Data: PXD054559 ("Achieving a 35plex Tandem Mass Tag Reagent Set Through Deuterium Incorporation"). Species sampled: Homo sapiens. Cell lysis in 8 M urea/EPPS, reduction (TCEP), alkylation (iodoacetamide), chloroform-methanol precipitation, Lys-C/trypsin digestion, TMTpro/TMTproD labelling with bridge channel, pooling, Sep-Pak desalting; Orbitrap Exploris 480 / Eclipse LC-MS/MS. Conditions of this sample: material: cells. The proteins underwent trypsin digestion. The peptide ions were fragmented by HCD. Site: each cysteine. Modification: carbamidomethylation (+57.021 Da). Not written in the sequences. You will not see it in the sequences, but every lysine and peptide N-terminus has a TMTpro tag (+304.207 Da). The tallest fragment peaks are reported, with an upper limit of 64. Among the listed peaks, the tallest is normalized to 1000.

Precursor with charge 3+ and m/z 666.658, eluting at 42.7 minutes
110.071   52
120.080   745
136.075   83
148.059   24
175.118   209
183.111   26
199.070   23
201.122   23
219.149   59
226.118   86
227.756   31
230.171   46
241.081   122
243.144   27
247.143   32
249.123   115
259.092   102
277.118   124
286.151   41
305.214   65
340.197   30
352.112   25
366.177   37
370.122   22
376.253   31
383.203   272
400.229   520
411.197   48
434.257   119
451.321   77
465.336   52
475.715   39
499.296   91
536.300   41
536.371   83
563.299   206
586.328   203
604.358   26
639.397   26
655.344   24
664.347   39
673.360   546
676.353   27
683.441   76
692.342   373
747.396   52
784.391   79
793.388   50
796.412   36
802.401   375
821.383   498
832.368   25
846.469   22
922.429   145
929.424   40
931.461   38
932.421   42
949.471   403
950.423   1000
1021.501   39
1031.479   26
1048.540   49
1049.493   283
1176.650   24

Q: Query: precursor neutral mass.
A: 1996.952 Da, calculated as (m/z − 1.00728) × 3.

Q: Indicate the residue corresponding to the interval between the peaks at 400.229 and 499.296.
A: The difference is 99.067, which corresponds to valine (V), residue mass 99.068.

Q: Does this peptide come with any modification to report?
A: No reportable modification.

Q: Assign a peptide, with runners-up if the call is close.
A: EEEEEVFESSVPQR
Assignment confidence: 99%

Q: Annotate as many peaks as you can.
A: 175.118 is y1, 400.229 is y3, 499.296 is y4, 586.328 is y5, 673.360 is y6, 802.401 is y7, 949.471 is y8, 1048.540 is y9, 434.257 is b1, 563.299 is b2, 692.342 is b3, 821.383 is b4, 950.423 is b5, 1049.493 is b6, 286.151 is y2-NH3, 383.203 is y3-NH3, 655.344 is y6-H2O, 784.391 is y7-H2O, 931.461 is y8-H2O, 932.421 is b5-H2O, 1031.479 is b6-H2O, 664.347 is a3, 793.388 is a4, 922.429 is a5, 1021.501 is a6, 219.149 is int. VF-CO, 226.118 is int. PQ, 241.081 is int. EE-H2O, 247.143 is int. VF, 249.123 is int. FE-CO, 259.092 is int. EE, 277.118 is int. FE, 120.080 is immonium F, 305.214 is whole tag